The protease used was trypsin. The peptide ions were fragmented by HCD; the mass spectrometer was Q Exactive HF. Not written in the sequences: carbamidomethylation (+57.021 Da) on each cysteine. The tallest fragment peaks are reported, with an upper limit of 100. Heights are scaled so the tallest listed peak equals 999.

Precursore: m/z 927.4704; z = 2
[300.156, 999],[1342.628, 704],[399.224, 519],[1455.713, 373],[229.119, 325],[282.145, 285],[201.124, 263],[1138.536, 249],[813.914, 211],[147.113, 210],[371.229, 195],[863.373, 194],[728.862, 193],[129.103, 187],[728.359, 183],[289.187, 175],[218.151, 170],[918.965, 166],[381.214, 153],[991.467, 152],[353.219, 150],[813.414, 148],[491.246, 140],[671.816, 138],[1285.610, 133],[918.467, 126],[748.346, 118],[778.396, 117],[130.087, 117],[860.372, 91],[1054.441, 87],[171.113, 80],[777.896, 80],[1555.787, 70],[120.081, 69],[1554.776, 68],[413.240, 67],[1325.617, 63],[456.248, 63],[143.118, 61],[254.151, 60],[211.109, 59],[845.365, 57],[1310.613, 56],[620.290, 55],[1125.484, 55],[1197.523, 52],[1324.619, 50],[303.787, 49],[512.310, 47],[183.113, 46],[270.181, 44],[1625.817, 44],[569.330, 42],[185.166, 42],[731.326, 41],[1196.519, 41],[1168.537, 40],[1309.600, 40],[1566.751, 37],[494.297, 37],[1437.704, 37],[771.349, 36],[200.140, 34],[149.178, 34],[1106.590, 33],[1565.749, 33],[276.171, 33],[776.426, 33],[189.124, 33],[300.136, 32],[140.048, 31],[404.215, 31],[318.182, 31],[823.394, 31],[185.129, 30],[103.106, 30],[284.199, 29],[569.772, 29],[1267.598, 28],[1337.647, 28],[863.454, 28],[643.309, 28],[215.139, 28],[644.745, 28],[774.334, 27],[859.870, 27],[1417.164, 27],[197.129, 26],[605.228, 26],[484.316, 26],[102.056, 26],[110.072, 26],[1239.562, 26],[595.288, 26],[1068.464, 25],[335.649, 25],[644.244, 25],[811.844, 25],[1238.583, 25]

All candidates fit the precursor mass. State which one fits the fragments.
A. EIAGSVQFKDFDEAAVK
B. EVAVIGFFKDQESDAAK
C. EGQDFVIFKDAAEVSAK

It is B, EVAVIGFFKDQESDAAK. The counts of b and y ions that match are 2 for A, 28 for B and 2 for C.

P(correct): 99%
Ions assigned: 102.056: a1, 120.081: F immonium, 129.103: y1-18, 130.087: y1-17, 143.118: int VA-28, 147.113: y1, 171.113: int VA, 200.140: y2-18, 201.124: a2, 211.109: b2-18, 218.151: y2, 229.119: b2, 270.181: int VAV, 276.171: int FK, 282.145: b3-18, 284.199: int AVI, 289.187: y3, 300.156: b3, 318.182: int IGF, 371.229: a4, 381.214: b4-18, 399.224: b4, 404.215: y4, 484.316: a5, 491.246: y5, 494.297: b5-18, 512.310: b5, 569.330: b6, 569.772: y10(2+), 620.290: y6, 643.309: y11(2+), 671.816: y12(2+), 728.359: y13(2+), 728.862: y13(2+) iso1, 731.326: y7-17, 748.346: y7, 777.896: y14(2+), 778.396: y14(2+) iso1, 813.414: y15(2+), 813.914: y15(2+) iso1, 845.365: y8-18, 863.373: y8, 918.467: prec-18(2+), 918.965: prec-18(2+) iso1, 991.467: y9, 1106.590: b10, 1138.536: y10, 1267.598: y11-18, 1285.610: y11, 1324.619: y12-18, 1325.617: y12-18 iso1, 1342.628: y12, 1437.704: y13-18, 1455.713: y13, 1554.776: y14, 1555.787: y14 iso1, 1565.749: b14, 1566.751: b14 iso1, 1625.817: y15